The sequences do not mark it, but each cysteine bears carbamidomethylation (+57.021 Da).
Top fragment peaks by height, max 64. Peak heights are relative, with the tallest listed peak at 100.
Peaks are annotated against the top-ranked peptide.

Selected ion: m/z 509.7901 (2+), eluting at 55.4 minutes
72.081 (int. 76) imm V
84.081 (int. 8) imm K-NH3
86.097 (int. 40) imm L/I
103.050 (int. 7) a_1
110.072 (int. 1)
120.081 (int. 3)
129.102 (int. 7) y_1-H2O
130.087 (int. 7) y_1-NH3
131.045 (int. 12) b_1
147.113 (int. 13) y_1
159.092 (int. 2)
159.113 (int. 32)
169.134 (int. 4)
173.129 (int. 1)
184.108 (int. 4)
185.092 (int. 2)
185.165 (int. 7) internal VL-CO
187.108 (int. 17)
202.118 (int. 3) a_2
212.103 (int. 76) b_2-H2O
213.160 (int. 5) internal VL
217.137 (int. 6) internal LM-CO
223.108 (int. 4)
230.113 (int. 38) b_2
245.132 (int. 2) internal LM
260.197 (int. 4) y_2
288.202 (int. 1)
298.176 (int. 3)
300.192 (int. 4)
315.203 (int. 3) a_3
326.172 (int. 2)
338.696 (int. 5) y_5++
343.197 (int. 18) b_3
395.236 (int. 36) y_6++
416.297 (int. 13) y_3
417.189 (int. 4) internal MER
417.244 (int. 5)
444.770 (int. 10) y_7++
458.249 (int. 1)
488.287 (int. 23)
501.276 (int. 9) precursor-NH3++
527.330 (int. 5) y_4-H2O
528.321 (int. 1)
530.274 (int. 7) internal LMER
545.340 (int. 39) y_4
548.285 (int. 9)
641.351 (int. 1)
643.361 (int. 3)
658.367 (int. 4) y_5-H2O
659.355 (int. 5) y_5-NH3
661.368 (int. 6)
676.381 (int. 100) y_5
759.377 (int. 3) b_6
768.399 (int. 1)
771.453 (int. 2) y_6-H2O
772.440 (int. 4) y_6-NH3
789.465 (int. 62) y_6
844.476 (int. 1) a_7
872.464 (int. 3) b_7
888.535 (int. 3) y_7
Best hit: (+43.01)-SVLMERLK (99%)
Mods: carbamylation on the N-terminus
Calculated monoisotopic mass: 1017.5641 Da
Precursor mass error: +1.5 ppm
Measured neutral mass: 1017.566 Da
Order not shown by the fragments: none

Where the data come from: The sample material stems from Homo sapiens. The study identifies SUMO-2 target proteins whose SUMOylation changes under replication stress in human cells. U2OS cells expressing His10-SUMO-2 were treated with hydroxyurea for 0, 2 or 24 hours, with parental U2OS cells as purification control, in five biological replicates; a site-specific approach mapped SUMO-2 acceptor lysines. Sample details: strain: U2OS; treatment: hydroxyurea; time: 2 h; extract: His10-SUMO-2 conjugate purification (denaturing). The digest was prepared with trypsin. For these spectra the fragmentation method was HCD.